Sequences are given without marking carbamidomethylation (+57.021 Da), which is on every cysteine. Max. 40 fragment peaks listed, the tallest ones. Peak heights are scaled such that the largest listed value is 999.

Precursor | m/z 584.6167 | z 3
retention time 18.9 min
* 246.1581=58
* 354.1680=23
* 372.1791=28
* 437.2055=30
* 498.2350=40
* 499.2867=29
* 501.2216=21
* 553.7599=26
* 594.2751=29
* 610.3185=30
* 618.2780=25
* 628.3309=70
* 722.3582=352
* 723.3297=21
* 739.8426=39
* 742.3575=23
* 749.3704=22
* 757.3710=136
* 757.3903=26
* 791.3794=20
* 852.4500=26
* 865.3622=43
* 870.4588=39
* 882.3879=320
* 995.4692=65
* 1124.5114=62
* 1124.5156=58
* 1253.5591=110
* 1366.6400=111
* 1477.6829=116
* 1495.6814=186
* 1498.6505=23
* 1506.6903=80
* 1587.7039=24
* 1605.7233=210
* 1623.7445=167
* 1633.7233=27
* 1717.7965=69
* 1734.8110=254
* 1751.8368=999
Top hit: KQELEEICHD[Dehydrated]LEAR (confidence 50%) or KQELEEICHDLE[Dehydrated]AR (confidence 35%) or something else (confidence 15%)
The doubt is over which residue is modified.
Source protein: Myosin-9 (Myh9, Q8VDD5) | Protein positions: 910-923 | Taxon: Mus musculus | Precursor neutral mass: 1750.828 Da
Peak assignments, assuming the first: 1751.8368 -> parent; 722.3582 -> y6; 882.3879 -> y7; 1605.7233 -> y13-H2O; 1495.6814 -> y12; 1623.7445 -> y13; 757.3710 -> b6; 1477.6829 -> y12-H2O; 1366.6400 -> y11; 1253.5591 -> y10; 1506.6903 -> b12; 628.3309 -> b5; 995.4692 -> y8; 246.1581 -> y2; 1124.5156 -> y9; 865.3622 -> y7-NH3; 498.2350 -> y8^2+; 870.4588 -> b7; 610.3185 -> b5-H2O; 499.2867 -> b4; 372.1791 -> int ELE; 852.4500 -> b7-H2O; 553.7599 -> y9-H2O^2+; 618.2780 -> y10-H2O^2+; 354.1680 -> int ELE-H2O; 501.2216 -> int ELEE

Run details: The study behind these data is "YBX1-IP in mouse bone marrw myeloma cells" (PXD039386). The sample analysed here came from Mus musculus. The sample: material: bone marrow myeloma cells; treatment: immunoprecipitation with anti-YBX1 antibody; extract: YBX1 immunoprecipitate, in-gel trypsin digest. Proteins were digested with trypsin. The spectra come from Q Exactive HF, and fragmentation was by CID.